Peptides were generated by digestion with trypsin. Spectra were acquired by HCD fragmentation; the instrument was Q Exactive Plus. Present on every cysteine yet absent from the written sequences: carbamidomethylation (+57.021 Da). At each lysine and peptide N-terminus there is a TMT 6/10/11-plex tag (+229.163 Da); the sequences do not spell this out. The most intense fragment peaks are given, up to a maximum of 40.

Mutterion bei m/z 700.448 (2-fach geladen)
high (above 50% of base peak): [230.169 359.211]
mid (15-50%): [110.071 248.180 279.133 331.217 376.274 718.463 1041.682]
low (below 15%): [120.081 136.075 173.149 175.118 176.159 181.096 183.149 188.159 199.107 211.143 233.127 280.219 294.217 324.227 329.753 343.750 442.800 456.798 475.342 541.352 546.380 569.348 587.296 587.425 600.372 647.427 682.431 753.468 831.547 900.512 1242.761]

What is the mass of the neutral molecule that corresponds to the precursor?
It is 1398.881 Da, since (m/z − 1.00728) × 2 gives that value.

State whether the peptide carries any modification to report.
No modifications to list.

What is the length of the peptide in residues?
9 residues in total.

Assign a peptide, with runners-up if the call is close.
EPLIATAVK
Confidence: 0.99
Alternatives: none in contention

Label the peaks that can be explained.
183.15 (internal PL-CO); 211.14 (internal PL); 230.17 (cleaved tag); 324.23 (internal PLI); 331.22 (a(1)); 359.21 (b(1)); 376.27 (y(1)); 475.34 (y(2)); 541.35 (a(3)); 546.38 (y(3)); 569.35 (b(3)); 647.43 (y(4)); 682.43 (b(4)); 718.46 (y(5)); 753.47 (b(5)); 831.55 (y(6)); 1041.68 (y(8))

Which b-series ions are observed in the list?
b1, b3, b4 and b5.

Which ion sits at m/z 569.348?
That peak, m/z 569.348, is b(3): the first 3 residues (EPL), charge 1+.

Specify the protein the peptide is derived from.
Peroxisomal membrane protein PEX14 (Pex14, Q9R0A0), residues 26 to 34.

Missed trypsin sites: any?
None.